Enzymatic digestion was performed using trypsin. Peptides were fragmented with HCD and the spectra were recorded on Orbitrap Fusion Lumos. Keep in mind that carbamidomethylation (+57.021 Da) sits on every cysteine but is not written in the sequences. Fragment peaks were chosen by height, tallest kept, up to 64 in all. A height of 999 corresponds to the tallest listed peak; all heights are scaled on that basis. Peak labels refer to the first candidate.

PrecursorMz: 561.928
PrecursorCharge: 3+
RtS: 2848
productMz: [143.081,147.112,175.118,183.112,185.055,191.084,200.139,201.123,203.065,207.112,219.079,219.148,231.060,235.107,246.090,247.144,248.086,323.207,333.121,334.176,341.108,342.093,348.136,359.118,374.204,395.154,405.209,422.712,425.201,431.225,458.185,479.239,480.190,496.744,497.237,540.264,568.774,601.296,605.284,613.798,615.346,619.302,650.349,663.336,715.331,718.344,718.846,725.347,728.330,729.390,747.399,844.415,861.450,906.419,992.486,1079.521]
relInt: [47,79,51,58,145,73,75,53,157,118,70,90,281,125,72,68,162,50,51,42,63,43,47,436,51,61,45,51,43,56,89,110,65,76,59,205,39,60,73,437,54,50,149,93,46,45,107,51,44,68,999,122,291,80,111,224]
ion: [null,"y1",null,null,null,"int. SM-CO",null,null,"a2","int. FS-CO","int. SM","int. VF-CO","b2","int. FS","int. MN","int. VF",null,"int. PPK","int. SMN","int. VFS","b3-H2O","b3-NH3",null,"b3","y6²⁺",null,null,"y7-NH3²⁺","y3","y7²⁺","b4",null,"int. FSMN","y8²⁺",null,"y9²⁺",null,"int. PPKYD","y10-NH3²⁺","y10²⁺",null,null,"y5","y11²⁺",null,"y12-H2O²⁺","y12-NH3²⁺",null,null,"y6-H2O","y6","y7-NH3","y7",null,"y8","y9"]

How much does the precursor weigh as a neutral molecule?
1682.762 Da, where the mass equals 3 times (m/z − 1.00728).

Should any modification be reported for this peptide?
No.

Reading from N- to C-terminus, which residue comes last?
That is lysine (K).

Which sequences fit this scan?
DDQVFSMNPPKYDK
Probability: 99%

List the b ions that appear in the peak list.
b2, b3 and b4.

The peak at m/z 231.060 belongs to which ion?
m/z 231.060 is b2: the first 2 residues (DD), charge 1+.

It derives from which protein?
Myosin-4 (Myh4, Q5SX39), residues 74 to 87.

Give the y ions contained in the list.
y1, y3, y5, y6, y7, y8, y9, y10 and y11.